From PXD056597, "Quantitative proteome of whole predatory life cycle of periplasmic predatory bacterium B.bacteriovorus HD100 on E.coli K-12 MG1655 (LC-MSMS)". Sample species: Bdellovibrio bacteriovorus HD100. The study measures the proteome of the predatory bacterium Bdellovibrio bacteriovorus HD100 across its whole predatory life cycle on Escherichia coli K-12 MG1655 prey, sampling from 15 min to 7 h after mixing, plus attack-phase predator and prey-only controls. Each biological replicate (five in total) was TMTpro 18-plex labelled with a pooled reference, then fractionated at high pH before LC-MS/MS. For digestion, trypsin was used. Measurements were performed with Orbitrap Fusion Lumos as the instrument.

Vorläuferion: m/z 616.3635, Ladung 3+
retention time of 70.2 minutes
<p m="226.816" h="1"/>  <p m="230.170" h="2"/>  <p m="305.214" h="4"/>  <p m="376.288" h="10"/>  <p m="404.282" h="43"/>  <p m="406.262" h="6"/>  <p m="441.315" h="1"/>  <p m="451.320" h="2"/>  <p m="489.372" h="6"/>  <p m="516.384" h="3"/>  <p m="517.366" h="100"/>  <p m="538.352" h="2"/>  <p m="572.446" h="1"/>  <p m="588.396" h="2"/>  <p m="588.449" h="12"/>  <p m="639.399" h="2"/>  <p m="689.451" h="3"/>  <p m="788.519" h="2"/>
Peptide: [+304.2071]-TILGVYQETSK[+304.2071] [0.90]
Modifications: a TMTpro tag on the N-terminus and a TMTpro tag on K11
Molecular formula: C71[13C]14H141N15[15N]4O25
Calculated monoisotopic mass: 1846.0697 Da
Mass error: -0.6 ppm
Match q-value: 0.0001
Protein's organism: Bdellovibrio bacteriovorus
Order not fixed by the main ion series: I2-G4, Y6-E8
Ion assignments: 305.214 [cleaved tag]; 406.262 [b1]; 451.320 [y1]; 538.352 [y2]; 639.399 [y3]; 689.451 [b4]; 788.519 [b5]